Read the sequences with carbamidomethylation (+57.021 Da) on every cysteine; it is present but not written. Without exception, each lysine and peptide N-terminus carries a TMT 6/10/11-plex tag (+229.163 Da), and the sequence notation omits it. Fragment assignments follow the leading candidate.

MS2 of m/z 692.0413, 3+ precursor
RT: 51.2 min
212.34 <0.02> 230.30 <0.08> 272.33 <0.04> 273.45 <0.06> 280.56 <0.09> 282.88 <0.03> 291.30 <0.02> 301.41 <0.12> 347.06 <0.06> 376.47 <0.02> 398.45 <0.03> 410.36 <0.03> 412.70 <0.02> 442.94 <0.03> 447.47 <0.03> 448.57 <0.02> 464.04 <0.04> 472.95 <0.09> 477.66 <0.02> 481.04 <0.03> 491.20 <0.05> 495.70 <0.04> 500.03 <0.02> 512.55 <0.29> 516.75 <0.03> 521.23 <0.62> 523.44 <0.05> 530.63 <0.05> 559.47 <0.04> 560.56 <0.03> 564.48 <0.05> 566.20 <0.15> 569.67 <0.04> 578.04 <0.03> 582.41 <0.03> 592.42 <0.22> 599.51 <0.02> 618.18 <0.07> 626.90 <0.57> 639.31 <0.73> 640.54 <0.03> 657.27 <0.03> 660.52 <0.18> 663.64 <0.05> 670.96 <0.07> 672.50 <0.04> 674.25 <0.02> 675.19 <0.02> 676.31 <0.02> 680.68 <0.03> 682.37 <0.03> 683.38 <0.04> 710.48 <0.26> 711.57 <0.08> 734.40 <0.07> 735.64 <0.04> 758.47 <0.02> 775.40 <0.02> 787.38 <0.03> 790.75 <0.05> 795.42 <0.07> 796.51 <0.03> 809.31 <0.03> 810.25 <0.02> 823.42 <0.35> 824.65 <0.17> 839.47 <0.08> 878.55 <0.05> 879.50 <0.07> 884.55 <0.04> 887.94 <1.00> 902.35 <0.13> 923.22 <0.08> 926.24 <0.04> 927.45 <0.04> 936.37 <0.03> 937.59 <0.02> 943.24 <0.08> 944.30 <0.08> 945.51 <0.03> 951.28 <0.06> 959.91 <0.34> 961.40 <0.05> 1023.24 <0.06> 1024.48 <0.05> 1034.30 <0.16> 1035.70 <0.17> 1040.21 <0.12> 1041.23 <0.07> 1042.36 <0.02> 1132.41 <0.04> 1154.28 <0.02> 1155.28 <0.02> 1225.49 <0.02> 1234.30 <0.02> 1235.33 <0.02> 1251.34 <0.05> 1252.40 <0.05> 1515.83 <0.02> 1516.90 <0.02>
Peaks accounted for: y16++ at 887.94; y9++ at 521.23; b6 at 823.42; b5 at 710.48; b8 at 1034.30; b9++ at 566.20; b7-H2O or b15++ at 902.35; y9 at 1040.21; y4++ at 280.56; y8 at 943.24; b5 isotope at 711.57; y9 isotope at 1041.23; b4 at 582.41; y6 at 775.40
Rank 1: APPSQLPNPPASEMRPR - 99%
Modified residues: only the fixed ones | Monoisotopic mass: 2073.0992 Da | Error: +1.4 ppm | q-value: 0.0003 | Protein: Refilin-A (RFLNA, Q6ZTI6) | Residues: 69-85 | Species: Homo sapiens | Residues whose order the peaks leave open: P2-S4, P7-N8, P10-A11, S12-E13, M14-R17

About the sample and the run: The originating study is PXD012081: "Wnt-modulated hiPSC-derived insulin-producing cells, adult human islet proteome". Species sampled: Homo sapiens. The sample: run type: fraction series; material: hiPSC-derived pancreatic endocrine cells and adult pancreatic islets (mixed in TMT pool); extract: basic pH reversed-phase peptide fraction. The sample was digested using trypsin. Peptides were fragmented with CID and the spectra were recorded on Orbitrap Fusion. Fragments were measured at unit resolution, so match them within 0.5 m/z.